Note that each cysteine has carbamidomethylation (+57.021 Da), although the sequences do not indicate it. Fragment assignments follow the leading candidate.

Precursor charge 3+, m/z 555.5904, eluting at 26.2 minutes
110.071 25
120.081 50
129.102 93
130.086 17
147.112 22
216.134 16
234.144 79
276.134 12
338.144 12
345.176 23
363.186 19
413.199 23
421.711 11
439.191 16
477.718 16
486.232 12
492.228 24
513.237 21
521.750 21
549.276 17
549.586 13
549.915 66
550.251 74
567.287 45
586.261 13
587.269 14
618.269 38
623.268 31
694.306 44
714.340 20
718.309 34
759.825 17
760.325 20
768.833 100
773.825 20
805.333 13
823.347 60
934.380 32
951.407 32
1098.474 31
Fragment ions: 147.112 (y(1)) | 234.144 (y(2)) | 363.186 (y(3)) | 492.228 (y(4)) | 623.268 (y(5)) | 694.306 (y(6)) | 823.347 (y(7)) | 951.407 (y(8)) | 1098.474 (y(9)) | 618.269 (y(10) 2+) | 718.309 (y(12) 2+) | 768.833 (y(13) 2+) | 567.287 (b(5)) | 421.711 (b(7) 2+) | 486.232 (b(8) 2+) | 521.750 (b(9) 2+) | 587.269 (b(10) 2+) | 759.825 (b(13) 2+) | 129.102 (y(1)-H2O) | 130.086 (y(1)-NH3) | 216.134 (y(2)-H2O) | 345.176 (y(3)-H2O) | 805.333 (y(7)-H2O) | 934.380 (y(8)-NH3) | 760.325 (y(13)-NH3 2+) | 413.199 (b(4)-NH3) | 549.276 (b(5)-H2O) | 477.718 (b(8)-NH3 2+) | 513.237 (b(9)-NH3 2+) | 549.586 (prec-H2O 3+) | 549.915 (prec-NH3 3+) | 276.134 (int(FQ)) | 338.144 (int(AEH)) | 439.191 (int(TAEH)) | 110.071 (imm(H)) | 120.081 (imm(F)) | 550.251 (prec-NH3 3+ iso1)
Proposed sequence: KTAEHFQEAMEESK (prob. 99%)
Precursor mass error: -1.1 ppm | Protein match: 45 kDa calcium-binding protein (SDF4, Q9BRK5) | Observed mass: 1663.749 Da

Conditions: Sample organism: Homo sapiens. Fragmentation was done with HCD.